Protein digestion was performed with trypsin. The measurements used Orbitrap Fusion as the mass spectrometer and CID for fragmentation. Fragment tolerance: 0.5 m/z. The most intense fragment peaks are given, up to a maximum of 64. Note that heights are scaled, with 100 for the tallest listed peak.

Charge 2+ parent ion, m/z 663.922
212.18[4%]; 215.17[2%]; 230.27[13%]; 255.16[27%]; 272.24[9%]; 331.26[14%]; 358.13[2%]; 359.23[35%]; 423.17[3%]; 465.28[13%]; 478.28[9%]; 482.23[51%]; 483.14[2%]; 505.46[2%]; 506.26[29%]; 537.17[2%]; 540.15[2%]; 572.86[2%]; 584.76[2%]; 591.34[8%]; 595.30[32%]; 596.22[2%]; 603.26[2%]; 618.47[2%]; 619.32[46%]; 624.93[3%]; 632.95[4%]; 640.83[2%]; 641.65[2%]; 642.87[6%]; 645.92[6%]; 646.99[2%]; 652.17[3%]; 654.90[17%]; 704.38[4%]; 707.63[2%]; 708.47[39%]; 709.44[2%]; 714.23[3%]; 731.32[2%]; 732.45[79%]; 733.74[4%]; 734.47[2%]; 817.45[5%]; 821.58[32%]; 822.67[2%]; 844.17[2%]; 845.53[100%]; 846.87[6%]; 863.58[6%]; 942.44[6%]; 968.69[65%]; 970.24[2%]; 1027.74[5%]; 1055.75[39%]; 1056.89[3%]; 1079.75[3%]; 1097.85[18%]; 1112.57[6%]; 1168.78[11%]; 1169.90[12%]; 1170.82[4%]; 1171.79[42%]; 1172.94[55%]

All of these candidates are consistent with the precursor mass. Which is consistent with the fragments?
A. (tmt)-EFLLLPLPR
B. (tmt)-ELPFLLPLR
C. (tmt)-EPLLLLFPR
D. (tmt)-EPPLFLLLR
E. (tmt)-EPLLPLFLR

Answer: A, (tmt)-EFLLLPLPR.

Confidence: very strong
Fragment assignments:
255.16	y2-NH3
272.24	y2
331.26	a1
359.23	b1
465.28	y4-NH3
478.28	a2
482.23	y4
483.14	y4 M+1
506.26	b2
591.34	a3
595.30	y5
596.22	y5 M+1
619.32	b3
654.90	prec-H2O++
704.38	a4
708.47	y6
709.44	y6 M+1
732.45	b4
817.45	a5
821.58	y7
822.67	y7 M+1
845.53	b5
968.69	y8
1027.74	a7
1055.75	b7
1056.89	b7 M+1